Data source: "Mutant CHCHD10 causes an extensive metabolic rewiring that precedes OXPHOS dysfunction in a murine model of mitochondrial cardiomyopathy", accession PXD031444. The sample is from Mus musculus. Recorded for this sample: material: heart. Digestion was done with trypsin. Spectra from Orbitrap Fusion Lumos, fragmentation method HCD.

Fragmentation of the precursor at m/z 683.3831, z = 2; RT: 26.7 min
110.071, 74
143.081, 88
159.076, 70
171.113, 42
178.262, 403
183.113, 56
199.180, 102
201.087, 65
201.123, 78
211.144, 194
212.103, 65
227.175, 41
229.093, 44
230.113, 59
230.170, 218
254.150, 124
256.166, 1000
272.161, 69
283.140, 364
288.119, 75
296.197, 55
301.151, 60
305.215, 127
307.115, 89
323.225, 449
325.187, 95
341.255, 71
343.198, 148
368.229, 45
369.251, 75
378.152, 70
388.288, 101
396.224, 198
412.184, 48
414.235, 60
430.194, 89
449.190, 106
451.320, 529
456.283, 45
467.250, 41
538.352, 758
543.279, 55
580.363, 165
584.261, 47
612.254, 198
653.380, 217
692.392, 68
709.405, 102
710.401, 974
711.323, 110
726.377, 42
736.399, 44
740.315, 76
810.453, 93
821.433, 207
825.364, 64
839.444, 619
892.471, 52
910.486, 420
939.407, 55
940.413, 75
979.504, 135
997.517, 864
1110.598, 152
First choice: AAIISAEGDSK(tmtpro) (99%)
Modifications: a TMTpro tag on K11 | Molecular formula: C52[13C]7H101N13[15N]2O21 | Theoretical neutral mass: 1364.7472 Da | Neutral mass: 1364.752 Da | Order not shown by the fragments: none
Assignments:
256.166 b3
710.401 y4
997.517 y7
538.352 y2
839.444 y5
451.320 y1
910.486 y6
653.380 y3
821.433 y5-H2O
1110.598 y8
979.504 y7-H2O
305.215 whole tag
254.150 internal ISA-H2O
199.180 internal II-CO
143.081 b2
201.123 internal IS
369.251 b4
288.119 internal SAE
341.255 a4
159.076 internal SA
272.161 internal ISA
692.392 y4-H2O
201.087 internal AE
183.113 internal IS-H2O
892.471 y6-H2O
456.283 b5
227.175 internal II